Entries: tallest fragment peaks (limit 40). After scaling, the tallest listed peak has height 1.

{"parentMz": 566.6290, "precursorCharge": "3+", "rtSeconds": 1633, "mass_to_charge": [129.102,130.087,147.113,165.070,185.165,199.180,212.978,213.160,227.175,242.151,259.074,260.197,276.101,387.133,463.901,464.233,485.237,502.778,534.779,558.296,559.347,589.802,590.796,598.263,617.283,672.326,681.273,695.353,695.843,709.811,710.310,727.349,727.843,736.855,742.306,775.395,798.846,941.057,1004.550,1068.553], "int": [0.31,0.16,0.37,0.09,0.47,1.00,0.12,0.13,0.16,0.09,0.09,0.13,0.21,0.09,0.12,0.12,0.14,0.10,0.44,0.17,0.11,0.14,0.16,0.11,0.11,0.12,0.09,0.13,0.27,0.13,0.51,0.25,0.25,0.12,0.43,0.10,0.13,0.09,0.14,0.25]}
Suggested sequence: LLQM(ox)QPM(ox)QHGEIIK
Confidence in the match: 0.90
PTMs: oxidation on M4 and oxidation on M7
Elemental formula: C73H124N20O22S2
Monoisotopic mass: 1696.8640 Da
Precursor mass error: +0.7 ppm
Backbone bonds with an ion: 6 of 13
Order not fixed by the main ion series: M4-Q5, P6-H9, G10-I12
Annotation:
129.10	y1-H2O
130.09	y1-NH3
147.11	y1
199.18	a2
227.18	b2
242.15	internal LQ
260.20	y2
276.10	internal QM(ox)
502.78	y9-CH4SO 2+
534.78	y9 2+
559.35	y5
589.80	y10-H2O 2+
672.33	y11 2+
727.35	y12-H2O 2+
727.84	y12-NH3 2+
1004.55	y9-CH4SO
1068.55	y9

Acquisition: The analysed material came from Bos taurus. Conditions of this sample: strain: German Holstein; material: kidney cortex and medulla; medium: total mixed ration, 15% crude protein. The proteins underwent trypsin digestion. Instrument of acquisition: Q Exactive HF.